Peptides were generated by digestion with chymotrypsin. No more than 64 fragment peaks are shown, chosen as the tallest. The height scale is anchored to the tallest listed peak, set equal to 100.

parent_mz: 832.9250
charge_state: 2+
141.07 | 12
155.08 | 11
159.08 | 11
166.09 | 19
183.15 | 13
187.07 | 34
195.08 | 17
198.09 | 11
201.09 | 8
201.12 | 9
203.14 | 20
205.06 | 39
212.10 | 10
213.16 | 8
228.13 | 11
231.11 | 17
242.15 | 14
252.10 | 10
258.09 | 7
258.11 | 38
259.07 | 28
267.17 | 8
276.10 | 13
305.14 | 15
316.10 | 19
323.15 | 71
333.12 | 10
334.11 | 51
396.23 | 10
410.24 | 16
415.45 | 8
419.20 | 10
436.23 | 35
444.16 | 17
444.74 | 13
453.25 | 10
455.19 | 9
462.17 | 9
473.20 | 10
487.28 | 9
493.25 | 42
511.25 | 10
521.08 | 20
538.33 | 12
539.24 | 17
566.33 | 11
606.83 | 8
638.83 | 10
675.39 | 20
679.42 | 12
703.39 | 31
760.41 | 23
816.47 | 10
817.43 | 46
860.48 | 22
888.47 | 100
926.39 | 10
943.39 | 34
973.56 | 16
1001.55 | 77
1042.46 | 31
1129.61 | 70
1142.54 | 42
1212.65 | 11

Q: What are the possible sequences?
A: ANHLGPLGGAIQM[+15.9949]GEAL - 0.99

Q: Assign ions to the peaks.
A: 155.08 = int GP; 159.08 = int GE-CO; 187.07 = int GE; 201.09 = int EA; 203.14 = y2; 205.06 = int M[+15.9949]G; 228.13 = int LGG; 242.15 = int IQ; 258.11 = int GEA; 276.10 = int QM[+15.9949]; 305.14 = b3-H2O; 316.10 = int M[+15.9949]GE-H2O; 323.15 = b3; 333.12 = int QM[+15.9949]G; 334.11 = int M[+15.9949]GE; 396.23 = int PLGGA; 419.20 = b4-NH3; 436.23 = b4; 444.74 = b10^2; 462.17 = int QM[+15.9949]GE; 493.25 = b5; 638.83 = b13^2; 675.39 = a7; 703.39 = b7; 760.41 = b8; 817.43 = b9; 860.48 = a10; 888.47 = b10; 973.56 = a11; 1001.55 = b11; 1129.61 = b12; 1212.65 = b13-CH4SO